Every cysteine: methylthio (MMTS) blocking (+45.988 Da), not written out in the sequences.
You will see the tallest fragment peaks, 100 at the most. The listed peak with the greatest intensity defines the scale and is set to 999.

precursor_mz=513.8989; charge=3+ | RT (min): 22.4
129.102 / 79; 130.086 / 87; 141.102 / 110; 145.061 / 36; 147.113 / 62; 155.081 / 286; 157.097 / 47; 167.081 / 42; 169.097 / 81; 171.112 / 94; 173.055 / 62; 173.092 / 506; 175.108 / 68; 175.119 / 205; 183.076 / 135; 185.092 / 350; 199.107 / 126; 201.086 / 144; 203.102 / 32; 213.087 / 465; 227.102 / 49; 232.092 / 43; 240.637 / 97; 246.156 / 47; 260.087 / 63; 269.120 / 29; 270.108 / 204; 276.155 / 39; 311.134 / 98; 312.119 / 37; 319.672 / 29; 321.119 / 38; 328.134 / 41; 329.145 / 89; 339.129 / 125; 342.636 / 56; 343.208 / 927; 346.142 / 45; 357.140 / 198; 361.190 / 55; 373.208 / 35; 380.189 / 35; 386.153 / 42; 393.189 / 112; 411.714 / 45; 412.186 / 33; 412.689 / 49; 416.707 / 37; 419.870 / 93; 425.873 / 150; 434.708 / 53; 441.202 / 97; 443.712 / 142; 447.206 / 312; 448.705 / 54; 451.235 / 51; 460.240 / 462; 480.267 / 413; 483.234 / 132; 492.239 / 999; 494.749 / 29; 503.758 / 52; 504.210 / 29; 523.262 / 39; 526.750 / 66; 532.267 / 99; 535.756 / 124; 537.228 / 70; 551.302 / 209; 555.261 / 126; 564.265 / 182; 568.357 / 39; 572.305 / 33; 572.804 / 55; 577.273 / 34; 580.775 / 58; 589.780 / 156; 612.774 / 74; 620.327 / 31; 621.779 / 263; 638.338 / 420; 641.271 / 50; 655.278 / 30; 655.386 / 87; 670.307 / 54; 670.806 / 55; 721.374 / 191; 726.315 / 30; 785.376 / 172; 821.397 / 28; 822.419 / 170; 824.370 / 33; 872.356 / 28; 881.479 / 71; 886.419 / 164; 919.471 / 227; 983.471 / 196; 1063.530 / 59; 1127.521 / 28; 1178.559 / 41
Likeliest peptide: EAPDGSPTM(ox)SAHPAR
Certainty: secure
Next best: nothing close
PTMs: oxidation on M9
Elemental formula: C62H98N20O24S
Bond coverage: 13 of 14
Protein match: Nucleolar protein 10 (MARPO_0081s0079, A0A2R6WKJ1)
Protein's organism: Marchantia polymorpha
Precursor neutral mass: 1538.675 Da
Residues the ladder does not order: E1-A2
Peak annotations:
175.119: y1 +R
246.156: y2 +A
343.208: y3 +P
480.267: y4 +H
240.637: y4 2+
551.302: y5 +A
276.155: y5 2+
638.338: y6 +S
319.672: y6 2+
785.376: y7 +M(ox)
393.189: y7 2+
886.419: y8 +T
443.712: y8 2+
983.471: y9 +P
492.239: y9 2+
535.756: y10 2+ +S
1127.521: y11 +G
564.265: y11 2+
621.779: y12 2+ +D
670.307: y13 2+ +P
447.206: y13 3+
201.086: b2 +EA
620.327: y6-H2O
721.374: y7-CH4SO
361.190: y7-CH4SO 2+
822.419: y8-CH4SO
411.714: y8-CH4SO 2+
434.708: y8-H2O 2+
919.471: y9-CH4SO
460.240: y9-CH4SO 2+
483.234: y9-H2O 2+
503.758: y10-CH4SO 2+
526.750: y10-H2O 2+
1063.530: y11-CH4SO
532.267: y11-CH4SO 2+
555.261: y11-H2O 2+
1178.559: y12-CH4SO
589.780: y12-CH4SO 2+
612.774: y12-H2O 2+
183.076: b2-H2O
173.092: a2
141.102: internal-AP-CO
145.061: internal-GS
157.097: internal-SP-CO
167.081: internal-SP-H2O
169.097: internal-AP
171.112: internal-PT-CO
173.055: internal-DG
185.092: internal-SP
199.107: internal-PT
213.087: internal-PD
260.087: internal-DGS
270.108: internal-PDG
328.134: internal-PTM(ox)-H2O
346.142: internal-PTM(ox)
357.140: internal-PDGS
504.210: internal-PTM(ox)SA
641.271: internal-PTM(ox)SAH
670.806: y13 2+ 13C

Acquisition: The biological material was derived from Marchantia polymorpha. Proteins were subjected to digestion with trypsin. Acquired on Orbitrap Exploris 480 with HCD.